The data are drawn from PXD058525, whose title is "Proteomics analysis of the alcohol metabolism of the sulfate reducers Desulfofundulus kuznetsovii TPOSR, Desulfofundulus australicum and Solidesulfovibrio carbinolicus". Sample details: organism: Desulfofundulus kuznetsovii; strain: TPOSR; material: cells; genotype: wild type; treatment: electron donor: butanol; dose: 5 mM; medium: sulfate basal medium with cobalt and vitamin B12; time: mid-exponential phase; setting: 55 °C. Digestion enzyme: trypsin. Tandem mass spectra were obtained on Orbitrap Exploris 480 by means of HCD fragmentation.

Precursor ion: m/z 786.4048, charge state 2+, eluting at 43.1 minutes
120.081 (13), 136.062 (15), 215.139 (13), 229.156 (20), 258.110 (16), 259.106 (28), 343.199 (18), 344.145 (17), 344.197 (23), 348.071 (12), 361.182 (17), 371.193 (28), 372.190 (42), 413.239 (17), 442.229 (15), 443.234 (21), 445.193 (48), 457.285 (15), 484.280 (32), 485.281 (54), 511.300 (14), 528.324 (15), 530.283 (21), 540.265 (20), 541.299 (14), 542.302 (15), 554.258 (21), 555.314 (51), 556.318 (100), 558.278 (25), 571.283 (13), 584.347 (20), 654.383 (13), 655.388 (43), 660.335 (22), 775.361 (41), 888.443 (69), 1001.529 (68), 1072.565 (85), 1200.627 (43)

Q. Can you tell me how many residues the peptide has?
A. The peptide has 15 residues.

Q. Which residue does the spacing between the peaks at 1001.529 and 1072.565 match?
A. Difference 71.036, in line with alanine (A) (residue mass 71.037).

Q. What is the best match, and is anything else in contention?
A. GSNLQAILDAIDEGR
Est. probability: 99%

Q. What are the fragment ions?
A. 259.106 b3; 344.197 a4; 361.182 y3; 372.190 b4; 413.239 internal-AILD; 554.258 b6-NH3; 571.283 b6; 660.335 y6; 775.361 y7; 888.443 y8; 1001.529 y9; 1072.565 y10; 1200.627 y11

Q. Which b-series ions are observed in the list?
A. b3, b4 and b6.

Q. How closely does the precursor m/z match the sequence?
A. theoretical_mz=786.4048; error=0.0 ppm.

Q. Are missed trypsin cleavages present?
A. No.

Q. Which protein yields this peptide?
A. Phosphoribosylglycinamide formyltransferase (purN, A0A1M6IVC9, Desulfofundulus thermosubterraneus), residues 14 to 28.